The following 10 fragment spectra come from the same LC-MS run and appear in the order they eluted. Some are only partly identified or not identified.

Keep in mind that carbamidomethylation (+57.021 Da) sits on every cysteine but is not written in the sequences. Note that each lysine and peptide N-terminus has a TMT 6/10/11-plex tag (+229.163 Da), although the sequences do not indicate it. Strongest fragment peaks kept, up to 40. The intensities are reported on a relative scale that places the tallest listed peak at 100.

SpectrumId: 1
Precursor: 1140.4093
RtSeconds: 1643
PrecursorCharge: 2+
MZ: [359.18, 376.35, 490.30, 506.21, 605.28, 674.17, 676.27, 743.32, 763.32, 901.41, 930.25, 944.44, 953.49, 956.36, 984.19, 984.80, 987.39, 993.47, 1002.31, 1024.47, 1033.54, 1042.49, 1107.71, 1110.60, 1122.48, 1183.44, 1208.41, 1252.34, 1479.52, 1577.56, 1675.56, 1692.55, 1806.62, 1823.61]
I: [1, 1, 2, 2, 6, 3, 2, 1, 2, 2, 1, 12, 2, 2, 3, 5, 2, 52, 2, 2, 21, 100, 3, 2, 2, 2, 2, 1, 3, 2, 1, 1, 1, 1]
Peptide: EFVS(+79.97)S(+79.97)DES(+79.97)S(+79.97)SGENK
Reliability: likely
Other contenders: EFVS(+79.97)S(+79.97)DES(+79.97)SS(+79.97)GENK (long shot)
Too few site-determining ions to place the modification firmly.
Labelled peaks for the leading candidate: 490.30 -> y2 | 506.21 -> b2 | 605.28 -> b3 | 674.17 -> b4-98 | 676.27 -> y4 | 763.32 -> y5 | 930.25 -> y6 | 956.36 -> b6-98 | 1183.44 -> b7 | 1208.41 -> y8-18 | 1252.34 -> b8-98 | 1577.56 -> y11-98 | 1692.55 -> b12-98 | 1806.62 -> b13-98 | 1823.61 -> y13-98

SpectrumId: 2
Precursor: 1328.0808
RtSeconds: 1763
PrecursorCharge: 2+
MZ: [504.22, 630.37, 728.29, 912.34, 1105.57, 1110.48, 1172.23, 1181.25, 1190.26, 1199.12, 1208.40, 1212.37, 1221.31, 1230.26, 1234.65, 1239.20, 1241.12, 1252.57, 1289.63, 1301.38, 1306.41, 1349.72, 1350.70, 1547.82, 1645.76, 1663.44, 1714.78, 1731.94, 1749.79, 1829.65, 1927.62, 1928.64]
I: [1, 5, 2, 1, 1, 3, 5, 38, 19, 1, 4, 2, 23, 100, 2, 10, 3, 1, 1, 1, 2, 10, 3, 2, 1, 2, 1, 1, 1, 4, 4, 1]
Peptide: QINYKEDS(+79.97)ES(+79.97)DGS(+79.97)QK
Reliability: very likely
Labelled peaks: 630.37 -> y4-98 | 728.29 -> y4 | 912.34 -> y6-98 | 1208.40 -> y8-98 | 1234.65 -> b6 | 1349.72 -> b7 | 1350.70 -> b7 13C | 1547.82 -> b9-98 | 1645.76 -> b9 | 1714.78 -> b10-98 | 1829.65 -> b11-98 | 1927.62 -> b11 | 1928.64 -> b11 13C

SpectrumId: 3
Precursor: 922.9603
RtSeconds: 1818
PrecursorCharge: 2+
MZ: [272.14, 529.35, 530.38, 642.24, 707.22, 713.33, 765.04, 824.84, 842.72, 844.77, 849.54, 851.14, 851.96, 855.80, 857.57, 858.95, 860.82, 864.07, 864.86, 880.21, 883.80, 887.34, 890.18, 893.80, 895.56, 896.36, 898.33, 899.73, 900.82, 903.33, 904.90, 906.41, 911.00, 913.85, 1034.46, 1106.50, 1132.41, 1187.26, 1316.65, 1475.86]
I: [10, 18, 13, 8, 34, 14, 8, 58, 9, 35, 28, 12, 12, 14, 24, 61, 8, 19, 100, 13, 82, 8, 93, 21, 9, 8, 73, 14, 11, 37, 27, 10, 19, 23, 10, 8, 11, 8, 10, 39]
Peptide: SPDLAPT(+79.97)PAPQSTPR via the M+1 peak
Reliability: long shot
Other contenders: SPDLAPTPAPQST(+79.97)PR via the M+1 peak (long shot); SPDLAPTPAPQS(+79.97)TPR via the M+1 peak (long shot)
Too few site-determining ions to place the modification firmly.
Labelled peaks for the leading candidate: 272.14 -> y2 | 529.35 -> b3 | 642.24 -> b4 | 713.33 -> b5 | 1034.46 -> y9

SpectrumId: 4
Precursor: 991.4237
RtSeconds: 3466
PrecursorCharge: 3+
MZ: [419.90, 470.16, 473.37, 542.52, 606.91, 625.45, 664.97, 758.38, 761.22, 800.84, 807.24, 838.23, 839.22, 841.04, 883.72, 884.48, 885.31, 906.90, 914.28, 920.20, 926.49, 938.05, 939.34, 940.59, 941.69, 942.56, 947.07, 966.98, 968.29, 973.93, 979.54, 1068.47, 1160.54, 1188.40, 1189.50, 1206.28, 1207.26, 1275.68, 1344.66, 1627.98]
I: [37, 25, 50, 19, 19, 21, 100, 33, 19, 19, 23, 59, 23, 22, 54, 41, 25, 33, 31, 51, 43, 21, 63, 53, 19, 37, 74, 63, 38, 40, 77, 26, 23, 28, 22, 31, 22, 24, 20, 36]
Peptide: YTPTSPS(+79.97)YS(+79.97)PSSPEYTPTS(+79.97)PK
Reliability: long shot
Other contenders: YTPTS(+79.97)PSYS(+79.97)PSSPEYT(+79.97)PTSPK (long shot); YT(+79.97)PTSPSYS(+79.97)PSSPEYT(+79.97)PTSPK (long shot)
Too few site-determining ions to place the modification firmly.
Labelled peaks for the leading candidate: 419.90 -> y5^2+ | 470.16 -> y6^2+ | 473.37 -> y2 | 664.97 -> y9^2+ | 761.22 -> b5-18 | 800.84 -> y12^2+ | 838.23 -> y5 | 839.22 -> y5 13C | 883.72 -> y13^2+ | 939.34 -> y6 | 968.29 -> b15-98^2+ | 1188.40 -> b8-18 | 1189.50 -> b8-18 13C | 1206.28 -> b8 | 1207.26 -> b8 13C

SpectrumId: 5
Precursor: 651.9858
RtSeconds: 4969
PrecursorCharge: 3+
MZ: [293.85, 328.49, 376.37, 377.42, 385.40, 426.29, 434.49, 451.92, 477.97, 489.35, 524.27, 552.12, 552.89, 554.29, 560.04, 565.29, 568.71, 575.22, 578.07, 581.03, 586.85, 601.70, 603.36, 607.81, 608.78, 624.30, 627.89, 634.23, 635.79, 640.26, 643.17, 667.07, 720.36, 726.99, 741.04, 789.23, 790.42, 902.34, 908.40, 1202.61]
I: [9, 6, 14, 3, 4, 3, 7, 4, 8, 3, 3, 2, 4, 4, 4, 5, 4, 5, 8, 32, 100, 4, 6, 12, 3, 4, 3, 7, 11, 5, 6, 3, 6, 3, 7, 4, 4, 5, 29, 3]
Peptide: LT(+79.97)PVS(+79.97)LSNS(+79.97)PIK
Reliability: very likely
Other contenders: LT(+79.97)PVSLS(+79.97)NS(+79.97)PIK (long shot)
Too few site-determining ions to place the modification firmly.
Labelled peaks for the leading candidate: 293.85 -> y3^2+ | 328.49 -> y4-98^2+ | 376.37 -> y1 | 385.40 -> y5-98^2+ | 426.29 -> b2-98 | 434.49 -> y5^2+ | 451.92 -> b6-98^2+ | 477.97 -> y6^2+ | 489.35 -> y2 | 524.27 -> b2 | 586.85 -> y3 | 603.36 -> b3-18 | 635.79 -> b9-98^2+ | 667.07 -> y10-98^2+ | 720.36 -> b4 | 741.04 -> b11-98^2+

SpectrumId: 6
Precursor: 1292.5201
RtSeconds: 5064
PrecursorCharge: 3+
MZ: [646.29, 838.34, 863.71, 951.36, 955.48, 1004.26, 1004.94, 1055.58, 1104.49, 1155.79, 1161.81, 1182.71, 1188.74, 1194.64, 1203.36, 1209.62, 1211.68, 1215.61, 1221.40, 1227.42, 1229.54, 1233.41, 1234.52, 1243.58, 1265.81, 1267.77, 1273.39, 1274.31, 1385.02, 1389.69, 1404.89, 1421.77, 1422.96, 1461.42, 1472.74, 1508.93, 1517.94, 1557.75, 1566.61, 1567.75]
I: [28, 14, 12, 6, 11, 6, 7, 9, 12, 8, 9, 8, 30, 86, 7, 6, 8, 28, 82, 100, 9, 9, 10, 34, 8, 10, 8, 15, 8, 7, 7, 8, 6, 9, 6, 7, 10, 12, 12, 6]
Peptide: SLTDPSQESHTEAIS(+79.97)DAETS(+79.97)S(+79.97)S(+79.97)DISFSGIATR
Reliability: long shot
Other contenders: SLTDPS(+79.97)QESHTEAISDAET(+79.97)S(+79.97)SS(+79.97)DISFSGIATR (long shot); SLTDPSQES(+79.97)HTEAISDAET(+79.97)S(+79.97)SS(+79.97)DISFSGIATR (long shot); SLTDPSQESHTEAIS(+79.97)DAET(+79.97)SS(+79.97)S(+79.97)DISFSGIATR (long shot)
Too few site-determining ions to place the modification firmly.
Labelled peaks for the leading candidate: 646.29 -> b4 | 838.34 -> y8 | 863.71 -> b14^2+ | 951.36 -> y9 | 955.48 -> b16-98^2+ | 1004.94 -> b16^2+ | 1055.58 -> b18-98^2+ | 1104.49 -> b18^2+ | 1215.61 -> y11-18 | 1229.54 -> b20-18^2+ | 1233.41 -> y11 | 1273.39 -> b21-98^2+ | 1517.94 -> y27-98^2+ | 1566.61 -> y28-98^2+

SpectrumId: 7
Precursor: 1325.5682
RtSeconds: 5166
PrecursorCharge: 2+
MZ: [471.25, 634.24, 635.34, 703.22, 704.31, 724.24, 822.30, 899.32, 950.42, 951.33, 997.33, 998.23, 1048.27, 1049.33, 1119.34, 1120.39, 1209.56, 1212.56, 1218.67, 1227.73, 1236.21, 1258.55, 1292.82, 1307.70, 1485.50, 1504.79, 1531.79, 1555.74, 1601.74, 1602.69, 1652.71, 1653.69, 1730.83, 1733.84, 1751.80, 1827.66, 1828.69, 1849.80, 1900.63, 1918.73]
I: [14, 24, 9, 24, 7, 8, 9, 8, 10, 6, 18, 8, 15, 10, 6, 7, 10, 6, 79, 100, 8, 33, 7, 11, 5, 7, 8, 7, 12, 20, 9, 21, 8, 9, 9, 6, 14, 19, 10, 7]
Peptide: SAMDS(+79.97)PVPASMFAPEPSS(+79.97)PGAAR via the M+1 peak
Reliability: likely
Other contenders: SAMDS(+79.97)PVPASMFAPEPS(+79.97)SPGAAR via the M+1 peak (long shot)
Too few site-determining ions to place the modification firmly.
Labelled peaks for the leading candidate: 471.25 -> y5 | 634.24 -> b4 | 635.34 -> b4 13C | 703.22 -> b5-98 | 704.31 -> b5-98 13C | 724.24 -> y8-98 | 822.30 -> y8 | 899.32 -> b7-98 | 950.42 -> y10-98 | 951.33 -> y9 | 997.33 -> b7 | 998.23 -> b7 13C | 1048.27 -> y10 | 1049.33 -> y10 13C | 1119.34 -> y11 | 1555.74 -> y15 | 1601.74 -> b13 | 1652.71 -> y16 | 1653.69 -> y17-98 | 1733.84 -> y17-18 | 1751.80 -> y17 | 1827.66 -> b15

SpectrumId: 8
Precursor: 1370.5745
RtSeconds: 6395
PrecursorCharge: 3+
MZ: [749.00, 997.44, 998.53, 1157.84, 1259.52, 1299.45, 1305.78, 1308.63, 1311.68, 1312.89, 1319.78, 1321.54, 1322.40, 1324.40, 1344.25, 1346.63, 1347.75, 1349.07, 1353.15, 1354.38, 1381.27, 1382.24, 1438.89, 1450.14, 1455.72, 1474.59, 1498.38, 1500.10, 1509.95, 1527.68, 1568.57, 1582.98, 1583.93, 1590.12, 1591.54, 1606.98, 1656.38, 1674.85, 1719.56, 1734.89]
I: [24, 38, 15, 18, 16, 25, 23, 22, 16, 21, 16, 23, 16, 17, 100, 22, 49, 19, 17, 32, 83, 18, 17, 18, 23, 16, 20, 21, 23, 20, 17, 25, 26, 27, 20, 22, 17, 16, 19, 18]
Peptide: DNPAFS(+79.97)MLNDSDDDVIYGS(+79.97)DYEEMPLQN(+0.98)GQAIR
Reliability: toss-up
Other contenders: HCETFVDVCPQMPCLNGGTCAVAS(+79.97)NMPDGFICR (long shot); DNPAFS(+79.97)MLNDSDDDVIYGS(+79.97)DYEEMPLQNGQAIR via the M+1 peak (long shot)
Labelled peaks for the leading candidate: 997.44 -> y9 | 998.53 -> y9 13C | 1299.45 -> b9 | 1734.89 -> b28-98^2+

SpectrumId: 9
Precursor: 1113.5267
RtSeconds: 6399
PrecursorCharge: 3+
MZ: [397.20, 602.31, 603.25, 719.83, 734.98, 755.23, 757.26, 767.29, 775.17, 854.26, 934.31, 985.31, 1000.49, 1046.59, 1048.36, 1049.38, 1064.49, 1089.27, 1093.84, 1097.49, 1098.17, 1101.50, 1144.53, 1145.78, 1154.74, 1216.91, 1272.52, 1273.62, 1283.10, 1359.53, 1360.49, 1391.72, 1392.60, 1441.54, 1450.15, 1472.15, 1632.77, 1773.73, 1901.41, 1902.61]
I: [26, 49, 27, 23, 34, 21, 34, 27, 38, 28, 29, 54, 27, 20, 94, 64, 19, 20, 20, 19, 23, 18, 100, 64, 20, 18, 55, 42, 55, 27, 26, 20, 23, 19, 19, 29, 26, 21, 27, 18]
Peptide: S(+79.97)PPPSPGPLGYSSVGT(+79.97)PVGAPLS(+79.97)PVLDPAR
Reliability: long shot
Other contenders: S(+79.97)PPPS(+79.97)PGPLGYSSVGTPVGAPLS(+79.97)PVLDPAR (long shot); S(+79.97)PPPSPGPLGYSS(+79.97)VGTPVGAPLS(+79.97)PVLDPAR (long shot); SPPPS(+79.97)PGPLGYSSVGT(+79.97)PVGAPLS(+79.97)PVLDPAR (long shot)
Too few site-determining ions to place the modification firmly.
Labelled peaks for the leading candidate: 397.20 -> b1 | 734.98 -> y14^2+ | 757.26 -> b5-18 | 767.29 -> y7 | 775.17 -> b5 | 934.31 -> y8 | 985.31 -> b18-98^2+ | 1046.59 -> y10-98 | 1097.49 -> b21-98^2+ | 1098.17 -> b20^2+ | 1144.53 -> y10 | 1272.52 -> y12 | 1273.62 -> y12 13C | 1283.10 -> y25^2+ | 1359.53 -> b11 | 1360.49 -> b11 13C | 1392.60 -> b26-98^2+ | 1441.54 -> b26^2+ | 1450.15 -> b27-98^2+ | 1472.15 -> y29^2+ | 1632.77 -> b14

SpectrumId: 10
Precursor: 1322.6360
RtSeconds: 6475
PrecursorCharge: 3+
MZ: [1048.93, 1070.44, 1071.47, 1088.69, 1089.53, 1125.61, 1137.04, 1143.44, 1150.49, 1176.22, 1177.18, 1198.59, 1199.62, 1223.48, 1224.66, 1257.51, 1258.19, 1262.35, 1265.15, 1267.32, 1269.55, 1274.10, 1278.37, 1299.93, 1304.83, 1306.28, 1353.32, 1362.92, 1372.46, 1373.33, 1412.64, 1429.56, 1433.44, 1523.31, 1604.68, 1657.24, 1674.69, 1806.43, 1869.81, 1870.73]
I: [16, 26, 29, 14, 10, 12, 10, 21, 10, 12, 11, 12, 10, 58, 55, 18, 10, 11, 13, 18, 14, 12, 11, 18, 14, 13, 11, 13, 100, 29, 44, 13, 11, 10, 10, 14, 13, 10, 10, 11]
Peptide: EGS(+79.97)LGDELLPLGYSEPEQQEGASAGAPSPTLELASR via the M+1 peak
Reliability: long shot
Other contenders: EGSLGDELLPLGYSEPEQQEGASAGAPS(+79.97)PTLELASR via the M+1 peak (long shot); EGSLGDELLPLGYSEPEQQEGAS(+79.97)AGAPSPTLELASR via the M+1 peak (long shot); EGSLGDELLPLGYS(+79.97)EPEQQEGASAGAPSPTLELASR via the M+1 peak (long shot)
Too few site-determining ions to place the modification firmly.
Labelled peaks for the leading candidate: 1070.44 -> y10 | 1125.61 -> b9-98 | 1198.59 -> y12 | 1199.62 -> y12 13C | 1223.48 -> b9 | 1224.66 -> b9 13C | 1269.55 -> y13 | 1299.93 -> b23-98^2+ | 1412.64 -> b25^2+ | 1433.44 -> b11 | 1869.81 -> b15 or y19

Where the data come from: This sample is of Homo sapiens origin. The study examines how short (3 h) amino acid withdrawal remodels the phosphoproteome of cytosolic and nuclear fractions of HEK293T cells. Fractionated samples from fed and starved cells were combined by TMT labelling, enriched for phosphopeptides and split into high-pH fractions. Experimental condition: strain: HEK293T; material: cells; extract: phosphopeptide enrichment (Fe-NTA); fraction: 4. Digestion protease: trypsin. Run on Orbitrap Fusion Lumos, fragmented with CID. Expect fragment mass errors of up to 0.5 m/z.